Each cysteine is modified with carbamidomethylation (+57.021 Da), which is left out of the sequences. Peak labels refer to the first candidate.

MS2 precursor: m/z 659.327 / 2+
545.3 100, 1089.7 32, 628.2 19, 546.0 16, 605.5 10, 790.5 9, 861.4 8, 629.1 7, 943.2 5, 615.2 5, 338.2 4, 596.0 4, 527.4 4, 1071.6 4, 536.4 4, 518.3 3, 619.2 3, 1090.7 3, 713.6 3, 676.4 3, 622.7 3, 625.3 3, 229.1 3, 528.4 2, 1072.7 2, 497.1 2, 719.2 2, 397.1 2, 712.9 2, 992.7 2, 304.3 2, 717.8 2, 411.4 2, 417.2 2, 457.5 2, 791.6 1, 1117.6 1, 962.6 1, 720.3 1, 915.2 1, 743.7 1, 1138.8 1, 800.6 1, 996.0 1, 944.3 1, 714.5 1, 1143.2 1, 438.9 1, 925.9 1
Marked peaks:
229.1,b2
497.1,y9^2
518.3,y4
536.4,y10-H2O^2
545.3,y10^2
596.0,y11^2
605.5,y5
625.3,b6-NH3
676.4,y6
713.6,b7
714.5,b7 M+1
790.5,y7
791.6,y7 M+1
861.4,y8
1071.6,y10-H2O
1089.7,y10
1090.7,y10 M+1
Shortlist:
1. (+26.02)-TTPMANASTIER 85%
PTMs: an acetaldehyde adduct on the N-terminus
Theoretical neutral mass: 1316.6395 Da
Bond coverage: 8 of 11
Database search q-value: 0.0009
Protein match: Large ribosomal subunit protein uL13 (rplM, P70974)
Neutral mass: 1316.639 Da
Order not fixed by the main ion series: T9-R12

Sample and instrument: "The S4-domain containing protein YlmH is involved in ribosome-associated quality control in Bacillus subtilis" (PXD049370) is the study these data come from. The specimen is from Bacillus subtilis subsp. subtilis str. 168. The study looks for new ribosome rescue factors in Bacillus subtilis and identifies YlmH as a ribosome-associated quality control factor. Proteomics of anti-FLAG pull-downs (YlmH-FLAG, other tagged proteins and an untagged control) confirmed that YlmH co-purifies with 50S ribosomal subunit proteins. Sample conditions: strain: 168; material: cells; medium: LB; extract: anti-FLAG affinity pull-down, in-gel tryptic digest. Proteins were cut into peptides with trypsin. Recorded on Q Exactive Plus. Expect fragment mass errors of up to 0.5 m/z.